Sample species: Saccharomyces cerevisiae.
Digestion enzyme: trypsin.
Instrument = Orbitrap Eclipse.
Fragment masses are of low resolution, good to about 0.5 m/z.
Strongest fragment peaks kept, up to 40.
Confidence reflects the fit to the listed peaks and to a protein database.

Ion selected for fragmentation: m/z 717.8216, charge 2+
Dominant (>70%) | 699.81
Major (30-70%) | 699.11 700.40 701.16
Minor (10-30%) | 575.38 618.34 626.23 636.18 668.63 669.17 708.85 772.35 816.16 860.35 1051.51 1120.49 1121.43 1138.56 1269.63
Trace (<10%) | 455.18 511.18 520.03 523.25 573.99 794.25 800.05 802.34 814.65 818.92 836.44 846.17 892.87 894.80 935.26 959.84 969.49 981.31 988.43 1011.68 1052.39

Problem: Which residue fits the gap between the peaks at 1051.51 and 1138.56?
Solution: A gap of 87.05 fits serine (S), residue mass 87.03.

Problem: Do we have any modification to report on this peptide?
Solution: No modifications to list.

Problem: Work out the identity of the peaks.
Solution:
y4	455.18
y5 +Y	618.34
y8 +AGN	860.35
y9 +Q	988.43
b5	575.38
b10	1051.51
b11 +S	1138.56
b12 +M	1269.63
y7-NH3	772.35
b11-H2O	1120.49
precursor-H2O²⁺	708.85
b10+i	1052.39
b11-H2O+i	1121.43

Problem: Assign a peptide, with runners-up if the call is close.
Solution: EGIFQAGNYASMF (very strong)

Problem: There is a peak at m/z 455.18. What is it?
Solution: m/z 455.18 is y4: the last 4 residues (ASMF), charge 1+.

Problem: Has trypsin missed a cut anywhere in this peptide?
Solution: Zero missed sites.